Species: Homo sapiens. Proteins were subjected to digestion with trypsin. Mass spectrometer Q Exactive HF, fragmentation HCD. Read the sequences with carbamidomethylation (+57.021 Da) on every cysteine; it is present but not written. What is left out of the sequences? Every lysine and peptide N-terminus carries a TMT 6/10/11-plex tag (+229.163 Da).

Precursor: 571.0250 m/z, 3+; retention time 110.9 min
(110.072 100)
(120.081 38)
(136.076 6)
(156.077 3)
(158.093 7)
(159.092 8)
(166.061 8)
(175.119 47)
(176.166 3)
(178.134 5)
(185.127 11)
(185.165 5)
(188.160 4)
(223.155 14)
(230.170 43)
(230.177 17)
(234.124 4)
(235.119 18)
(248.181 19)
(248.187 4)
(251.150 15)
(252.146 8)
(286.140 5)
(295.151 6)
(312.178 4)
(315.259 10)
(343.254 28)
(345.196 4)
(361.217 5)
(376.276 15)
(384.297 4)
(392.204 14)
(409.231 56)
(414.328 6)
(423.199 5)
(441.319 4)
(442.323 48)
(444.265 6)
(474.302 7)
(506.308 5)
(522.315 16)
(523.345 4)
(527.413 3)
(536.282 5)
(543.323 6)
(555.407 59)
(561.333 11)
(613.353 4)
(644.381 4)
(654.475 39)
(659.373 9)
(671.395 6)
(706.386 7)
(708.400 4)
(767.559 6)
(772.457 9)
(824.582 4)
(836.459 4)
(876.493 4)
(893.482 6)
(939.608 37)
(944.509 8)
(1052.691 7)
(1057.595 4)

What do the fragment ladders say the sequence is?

Precursor m/z 571.0250, charge 3+, neutral mass 1710.053 Da.

Start at 19.018 (water plus a proton) and follow the y series from the C-terminus:
y1 175.119: +156.101 = R
y2 312.178: +137.059 = H
y3 409.231: +97.053 = P
y4 522.315: +113.084 = L/I
y5 659.373: +137.058 = H
y6 772.457: +113.084 = L/I
y8 944.509: +172.052 = a gap, perhaps D + G
y9 1057.595: +113.086 = L/I
Intact peptide (MH+) less the final y ion: 653.47 = a gap of unknown composition

b series, N-terminal end first, starting from the mass of a proton (1.007):
b1 343.254: +342.247 = L/I with the terminal +229.16
b2 442.323: +99.069 = V
b3 555.407: +113.084 = L/I
b4 654.475: +99.068 = V
b5 767.559: +113.084 = L/I
b6 824.582: +57.023 = G
b7 939.608: +115.026 = D
b8 1052.691: +113.083 = L/I

The spectrum matches LVLVLGDLHIPHR, whose calculated mass is 1710.051 Da. Caveat: nothing in these steps tells L from I.

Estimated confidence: 0.99
Fragment annotation: 110.07 = H immonium, 158.09 = y1-NH3, 175.12 = y1, 223.16 = LH-CO internal, 230.17 = tag ion, 235.12 = PH internal, 251.15 = LH internal, 286.14 = LGD internal, 295.15 = y2-NH3, 312.18 = y2, 315.26 = a1, 343.25 = b1, 392.20 = y3-NH3, 409.23 = y3, 414.33 = a2, 423.20 = GDLH internal, 442.32 = b2, 522.32 = y4, 527.41 = a3, 555.41 = b3, 654.48 = b4, 659.37 = y5, 767.56 = b5, 772.46 = y6, 824.58 = b6, 939.61 = b7, 944.51 = y8, 1052.69 = b8, 1057.60 = y9